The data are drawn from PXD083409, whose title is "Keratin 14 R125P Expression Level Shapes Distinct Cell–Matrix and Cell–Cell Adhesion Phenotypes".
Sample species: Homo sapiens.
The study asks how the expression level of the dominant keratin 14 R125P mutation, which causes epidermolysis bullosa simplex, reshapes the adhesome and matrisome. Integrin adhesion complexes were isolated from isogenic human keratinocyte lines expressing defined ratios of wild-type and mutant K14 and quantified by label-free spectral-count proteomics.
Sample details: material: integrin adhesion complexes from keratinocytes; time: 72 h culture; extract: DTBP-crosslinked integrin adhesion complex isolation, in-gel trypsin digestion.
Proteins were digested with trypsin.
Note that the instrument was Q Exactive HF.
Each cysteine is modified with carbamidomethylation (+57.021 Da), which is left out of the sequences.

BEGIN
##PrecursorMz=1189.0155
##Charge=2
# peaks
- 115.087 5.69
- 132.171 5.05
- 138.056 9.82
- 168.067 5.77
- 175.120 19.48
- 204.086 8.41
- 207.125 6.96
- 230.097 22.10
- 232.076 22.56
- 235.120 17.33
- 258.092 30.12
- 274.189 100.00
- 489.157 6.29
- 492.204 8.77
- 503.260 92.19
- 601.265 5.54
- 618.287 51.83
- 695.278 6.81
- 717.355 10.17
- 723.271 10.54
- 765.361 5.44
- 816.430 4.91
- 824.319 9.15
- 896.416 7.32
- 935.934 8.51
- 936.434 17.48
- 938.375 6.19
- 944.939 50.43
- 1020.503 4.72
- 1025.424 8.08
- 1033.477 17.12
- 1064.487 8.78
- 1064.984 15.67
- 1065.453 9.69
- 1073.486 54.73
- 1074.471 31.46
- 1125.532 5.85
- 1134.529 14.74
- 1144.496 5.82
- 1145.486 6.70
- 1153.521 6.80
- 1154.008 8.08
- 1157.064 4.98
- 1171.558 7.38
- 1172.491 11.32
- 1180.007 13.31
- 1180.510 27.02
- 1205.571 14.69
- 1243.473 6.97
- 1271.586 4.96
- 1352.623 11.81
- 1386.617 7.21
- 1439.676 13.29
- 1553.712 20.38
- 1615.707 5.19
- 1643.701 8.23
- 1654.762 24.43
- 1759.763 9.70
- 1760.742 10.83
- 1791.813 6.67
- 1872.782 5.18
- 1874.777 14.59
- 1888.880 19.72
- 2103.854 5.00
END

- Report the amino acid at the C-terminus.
  Arginine, i.e. R.

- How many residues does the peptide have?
  Number of residues: 22.

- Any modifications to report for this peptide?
  Yes, namely deamidation on N17.

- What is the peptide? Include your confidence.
  ACPCPHTNSFATGCVVN(deam)GGDVR
Certainty: confident, 99%
Alternative assignments: none

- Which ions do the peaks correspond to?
  175.120 is y1, 207.125 is internal-PH-CO, 230.097 is internal-CP-CO, 232.076 is b2, 235.120 is internal-PH, 258.092 is internal-CP, 274.189 is y2, 489.157 is b4, 492.204 is internal-PCPH, 503.260 is y5, 601.265 is y6-NH3, 618.287 is y6, 695.278 is a6, 717.355 is y7, 723.271 is b6, 816.430 is y8, 824.319 is b7, 896.416 is y17^2, 935.934 is y18-H2O^2, 936.434 is y18-NH3^2, 938.375 is b8, 944.939 is y18^2, 1033.477 is y10, 1064.487 is y20-H2O^2, 1064.984 is y20-NH3^2, 1073.486 is y20^2, 1134.529 is y11, 1144.496 is y21-H2O^2, 1153.521 is y21^2, 1172.491 is b10, 1180.007 is prec-H2O^2, 1180.510 is prec-NH3^2, 1205.571 is y12, 1352.623 is y13, 1439.676 is y14, 1553.712 is y15, 1654.762 is y16, 1759.763 is b16, 1791.813 is y17, 1874.777 is b17, 1888.880 is y18, 2103.854 is b20

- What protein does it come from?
  Laminin subunit alpha-3 (LAMA3, Q16787), residues 1733 to 1754.

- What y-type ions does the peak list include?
  y1, y2, y5, y6, y7, y8, y10, y11, y12, y13, y14, y15, y16, y17, y18, y20 and y21.

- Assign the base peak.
  m/z 274.189 is y2: the last 2 residues (VR), charge 1+.